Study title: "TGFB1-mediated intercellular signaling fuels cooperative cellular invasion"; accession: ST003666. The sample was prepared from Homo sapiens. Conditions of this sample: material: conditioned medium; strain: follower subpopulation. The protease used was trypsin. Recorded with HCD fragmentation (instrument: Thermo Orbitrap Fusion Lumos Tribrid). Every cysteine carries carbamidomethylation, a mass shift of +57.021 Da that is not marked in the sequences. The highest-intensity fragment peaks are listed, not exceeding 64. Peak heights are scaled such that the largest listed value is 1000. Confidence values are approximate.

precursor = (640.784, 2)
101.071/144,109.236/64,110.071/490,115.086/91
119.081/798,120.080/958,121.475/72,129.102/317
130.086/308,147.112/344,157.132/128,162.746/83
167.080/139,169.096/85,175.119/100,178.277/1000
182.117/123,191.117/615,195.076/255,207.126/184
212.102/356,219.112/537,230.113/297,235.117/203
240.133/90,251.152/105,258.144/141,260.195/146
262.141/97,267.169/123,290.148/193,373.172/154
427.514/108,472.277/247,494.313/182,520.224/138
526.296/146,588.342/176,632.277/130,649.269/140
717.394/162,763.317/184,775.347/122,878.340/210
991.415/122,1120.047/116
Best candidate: FAALDNEEEDK
How sure: 99%
Formula: C54H81N13O23; Calculated monoisotopic mass: 1279.5568 Da; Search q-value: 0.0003; From protein: ATP-binding cassette sub-family F member 1 (ABCF1, Q8NE71); Observed mass: 1279.553 Da; Order not shown by the fragments: F1-A2
Fragment ions: 120.080 imm F | 129.102 y1-H2O | 130.086 y1-NH3 | 147.112 y1 | 191.117 a2 | 219.112 b2 | 262.141 y2 | 290.148 b3 | 373.172 y3-H2O | 520.224 y4 | 632.277 p-NH3^2+ | 649.269 y5 | 763.317 y6 | 878.340 y7 | 991.415 y8